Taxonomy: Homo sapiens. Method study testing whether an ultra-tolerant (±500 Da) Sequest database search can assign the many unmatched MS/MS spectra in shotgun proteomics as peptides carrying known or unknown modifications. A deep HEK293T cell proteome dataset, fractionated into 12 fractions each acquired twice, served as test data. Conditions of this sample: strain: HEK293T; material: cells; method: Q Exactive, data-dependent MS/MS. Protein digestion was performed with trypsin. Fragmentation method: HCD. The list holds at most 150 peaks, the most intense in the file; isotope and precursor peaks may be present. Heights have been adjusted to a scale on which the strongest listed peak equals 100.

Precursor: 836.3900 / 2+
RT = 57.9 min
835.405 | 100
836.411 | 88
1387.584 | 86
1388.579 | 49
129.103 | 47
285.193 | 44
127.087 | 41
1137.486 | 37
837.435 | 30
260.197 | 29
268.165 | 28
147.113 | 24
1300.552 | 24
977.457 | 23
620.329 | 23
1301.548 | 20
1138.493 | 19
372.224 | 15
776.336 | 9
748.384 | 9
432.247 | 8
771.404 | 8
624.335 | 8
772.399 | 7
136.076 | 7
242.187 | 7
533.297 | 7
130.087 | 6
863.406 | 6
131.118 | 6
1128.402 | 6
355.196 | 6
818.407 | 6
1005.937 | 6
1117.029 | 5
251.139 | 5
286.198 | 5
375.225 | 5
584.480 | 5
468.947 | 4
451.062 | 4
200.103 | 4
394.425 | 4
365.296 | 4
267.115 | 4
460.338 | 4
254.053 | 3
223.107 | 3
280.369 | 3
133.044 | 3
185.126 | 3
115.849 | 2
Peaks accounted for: a1 = 129.103; y1-NH3 = 130.087; immonium C(cam) = 133.044; immonium Y = 136.076; y1 = 147.113; y2-H2O = 242.187; y2 = 260.197; b2-NH3 = 268.165; b2 = 285.193; b2+i = 286.198; b3-NH3 = 355.196; b3 = 372.224; y3 = 375.225; y4 = 432.247; y5 = 533.297; y6 = 620.329; y7 = 748.384; y8 = 863.406; y9 = 977.457; y10 = 1137.486; y10+i = 1138.493; y11 = 1300.552; y11+i = 1301.548; y12 = 1387.584; y12+i = 1388.579
Rank 1: (carb)-LKSYC(cam)NDQSTGDIK
Posterior probability: 0.98
Molecular formula: C68H110N20O27S
Calculated monoisotopic mass: 1670.7570 Da
Precursor mass error: +5.0 ppm
Share of listed intensity explained: 59%
Species: Homo sapiens
Neutral mass: 1670.765 Da